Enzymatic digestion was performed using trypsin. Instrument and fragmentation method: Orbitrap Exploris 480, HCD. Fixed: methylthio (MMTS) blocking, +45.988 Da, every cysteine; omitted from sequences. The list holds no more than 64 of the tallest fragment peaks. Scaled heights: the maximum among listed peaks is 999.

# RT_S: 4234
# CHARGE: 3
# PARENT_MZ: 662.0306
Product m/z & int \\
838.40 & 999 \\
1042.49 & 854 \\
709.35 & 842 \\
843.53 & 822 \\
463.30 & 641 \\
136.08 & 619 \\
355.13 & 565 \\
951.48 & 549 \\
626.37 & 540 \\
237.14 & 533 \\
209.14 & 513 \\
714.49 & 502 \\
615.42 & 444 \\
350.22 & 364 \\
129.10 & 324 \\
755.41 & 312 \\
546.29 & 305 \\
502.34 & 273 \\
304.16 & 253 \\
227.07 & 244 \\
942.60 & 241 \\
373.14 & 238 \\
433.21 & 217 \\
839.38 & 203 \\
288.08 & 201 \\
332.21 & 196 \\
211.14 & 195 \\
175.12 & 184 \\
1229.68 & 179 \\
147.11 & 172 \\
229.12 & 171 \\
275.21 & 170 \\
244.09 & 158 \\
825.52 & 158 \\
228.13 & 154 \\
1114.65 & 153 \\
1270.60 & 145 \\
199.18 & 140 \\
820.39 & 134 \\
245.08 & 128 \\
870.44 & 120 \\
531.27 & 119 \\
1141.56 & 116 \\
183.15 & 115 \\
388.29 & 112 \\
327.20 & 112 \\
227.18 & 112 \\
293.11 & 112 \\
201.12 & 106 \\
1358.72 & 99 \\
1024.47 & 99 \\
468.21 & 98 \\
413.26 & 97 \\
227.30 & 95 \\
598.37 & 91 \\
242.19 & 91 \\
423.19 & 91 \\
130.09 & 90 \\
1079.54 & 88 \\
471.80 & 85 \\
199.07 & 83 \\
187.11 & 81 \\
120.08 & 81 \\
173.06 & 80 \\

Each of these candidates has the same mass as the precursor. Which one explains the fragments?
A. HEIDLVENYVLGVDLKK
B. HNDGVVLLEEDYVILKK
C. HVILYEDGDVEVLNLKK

Candidate C. The b and y ions that match come to 3 for A, 3 for B and 21 for C.

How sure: 99%
Identified fragments:
b9: 1042.49
y7: 843.53
b4: 463.30
Imm-Y: 136.08
b5: 626.37
b2: 237.14
a2: 209.14
y6: 714.49
y5: 615.42
b3: 350.22
y1-H2O: 129.10
b6: 755.41
y4: 502.34
internal-ED-H2O: 227.07
y8: 942.60
internal-DGD: 288.08
b3-H2O: 332.21
y11: 1229.68
y1: 147.11
internal-VE: 229.12
y2: 275.21
y7-H2O: 825.52
internal-LN: 228.13
y10: 1114.65
b11: 1270.60
internal-IL-CO: 199.18
internal-ED: 245.08
b7: 870.44
b10: 1141.56
y3: 388.29
internal-VLN: 327.20
internal-IL: 227.18
internal-YE: 293.11
internal-VE-CO: 201.12
y12: 1358.72
b9-H2O: 1024.47
y7-H2O++: 413.26
a5: 598.37
internal-LK: 242.19
y1-NH3: 130.09
y8++: 471.80
internal-DG: 173.06